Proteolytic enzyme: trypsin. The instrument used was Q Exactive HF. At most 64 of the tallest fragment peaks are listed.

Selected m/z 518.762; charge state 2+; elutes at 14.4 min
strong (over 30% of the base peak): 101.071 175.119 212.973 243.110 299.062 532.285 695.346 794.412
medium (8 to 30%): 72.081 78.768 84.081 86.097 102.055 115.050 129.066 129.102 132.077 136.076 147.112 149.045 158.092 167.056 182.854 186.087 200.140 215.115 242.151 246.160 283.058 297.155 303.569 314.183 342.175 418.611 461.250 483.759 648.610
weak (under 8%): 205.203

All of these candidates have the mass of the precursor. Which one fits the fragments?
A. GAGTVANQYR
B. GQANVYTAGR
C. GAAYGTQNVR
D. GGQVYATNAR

Answer: D
Ion matches (b and y): 3 for A, 2 for B, 2 for C and 9 for D.

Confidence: 99%
What each peak is:
m/z 175.119: y1 +R
m/z 246.160: y2 +A
m/z 461.250: y4 +TN
m/z 532.285: y5 +A
m/z 695.346: y6 +Y
m/z 794.412: y7 +V
m/z 115.050: b2 +GG
m/z 243.110: b3 +Q
m/z 342.175: b4 +V
m/z 158.092: y1-NH3
m/z 215.115: a3
m/z 314.183: a4
m/z 186.087: int(GQ)
m/z 72.081: imm V
m/z 101.071: imm Q
m/z 136.076: imm Y